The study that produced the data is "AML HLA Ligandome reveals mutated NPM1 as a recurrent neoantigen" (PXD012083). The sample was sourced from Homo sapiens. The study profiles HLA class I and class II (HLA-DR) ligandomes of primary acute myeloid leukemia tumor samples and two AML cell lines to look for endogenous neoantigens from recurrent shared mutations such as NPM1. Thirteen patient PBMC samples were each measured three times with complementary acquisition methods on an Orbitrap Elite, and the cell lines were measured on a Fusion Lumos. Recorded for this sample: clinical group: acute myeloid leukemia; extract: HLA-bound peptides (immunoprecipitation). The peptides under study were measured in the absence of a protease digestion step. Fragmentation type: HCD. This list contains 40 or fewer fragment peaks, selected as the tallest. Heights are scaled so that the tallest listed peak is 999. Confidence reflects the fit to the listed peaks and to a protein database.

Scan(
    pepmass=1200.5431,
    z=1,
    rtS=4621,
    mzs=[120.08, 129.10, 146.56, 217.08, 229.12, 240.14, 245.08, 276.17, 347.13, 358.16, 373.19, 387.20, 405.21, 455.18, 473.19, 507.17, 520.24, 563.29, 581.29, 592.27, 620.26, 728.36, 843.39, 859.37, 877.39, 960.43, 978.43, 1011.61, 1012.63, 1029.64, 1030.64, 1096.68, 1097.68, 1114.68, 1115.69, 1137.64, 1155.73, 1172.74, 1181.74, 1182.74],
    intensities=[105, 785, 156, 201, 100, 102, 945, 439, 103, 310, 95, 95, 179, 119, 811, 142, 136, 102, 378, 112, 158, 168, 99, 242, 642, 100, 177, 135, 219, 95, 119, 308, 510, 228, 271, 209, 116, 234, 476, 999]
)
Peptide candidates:
  DEIDFKETGF: 99%
Mods: none
Molecular formula: C54H77N11O20
Theoretical neutral mass: 1199.5346 Da
Intensity explained: 48%
Bonds covered: 6 of 9
Organism: Homo sapiens
Residues whose order the peaks leave open: D1-E2, K6-E7, G9-F10
Peaks accounted for:
* 245.08 = b2
* 473.19 = b4
* 877.39 = b7
* 276.17 = int. FK
* 581.29 = y5
* 358.16 = b3
* 217.08 = a2
* 405.21 = int. FKE
* 978.43 = b8
* 728.36 = y6
* 620.26 = b5
* 520.24 = int. DFKE
* 592.27 = a5
* 120.08 = F immonium
* 563.29 = y5-18
* 960.43 = b8-18
* 229.12 = int. ID
* 843.39 = y7
* 387.20 = int. FKE-18